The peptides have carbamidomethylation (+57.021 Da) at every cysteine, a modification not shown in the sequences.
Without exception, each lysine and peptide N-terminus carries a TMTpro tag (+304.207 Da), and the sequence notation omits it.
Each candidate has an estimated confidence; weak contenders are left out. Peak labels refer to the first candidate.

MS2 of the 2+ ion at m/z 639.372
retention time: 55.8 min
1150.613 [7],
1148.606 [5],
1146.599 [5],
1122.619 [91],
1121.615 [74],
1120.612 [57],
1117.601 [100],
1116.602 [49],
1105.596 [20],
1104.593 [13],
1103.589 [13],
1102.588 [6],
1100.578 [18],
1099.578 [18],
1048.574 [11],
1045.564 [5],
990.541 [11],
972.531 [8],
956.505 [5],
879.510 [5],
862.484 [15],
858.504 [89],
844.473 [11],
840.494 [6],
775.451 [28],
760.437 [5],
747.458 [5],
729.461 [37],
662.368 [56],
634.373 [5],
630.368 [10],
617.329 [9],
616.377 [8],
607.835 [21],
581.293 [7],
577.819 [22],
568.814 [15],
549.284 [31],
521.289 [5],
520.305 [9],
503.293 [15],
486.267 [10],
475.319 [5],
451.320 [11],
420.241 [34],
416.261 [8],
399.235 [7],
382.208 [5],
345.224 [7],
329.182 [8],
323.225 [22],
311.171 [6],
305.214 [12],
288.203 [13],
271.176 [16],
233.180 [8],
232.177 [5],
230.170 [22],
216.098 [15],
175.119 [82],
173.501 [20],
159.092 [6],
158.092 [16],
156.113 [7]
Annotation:
175.119 → y(1)
288.203 → y(2)
416.261 → y(3)
503.293 → y(4)
616.377 → y(5)
729.461 → y(6)
858.504 → y(7)
420.241 → b(1)
549.284 → b(2)
662.368 → b(3)
775.451 → b(4)
862.484 → b(5)
990.541 → b(6)
158.092 → y(1)-NH3
271.176 → y(2)-NH3
399.235 → y(3)-NH3
486.267 → y(4)-NH3
840.494 → y(7)-H2O
844.473 → b(5)-H2O
972.531 → b(6)-H2O
521.289 → a(2)
634.373 → a(3)
747.458 → a(4)
630.368 → prec-H2O²⁺
216.098 → int. SQ
311.171 → int. LSQ-H2O
329.182 → int. LSQ
305.214 → cleaved tag
Peptide: DELLSQIR (0.99)
PTMs: only the fixed ones | Monoisotopic mass: 1276.7312 Da | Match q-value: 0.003

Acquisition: Biological source: Rattus norvegicus. Experimental condition: material: whole brain. The proteins were cleaved with trypsin. Fragment spectra were generated by HCD and measured on Orbitrap Fusion.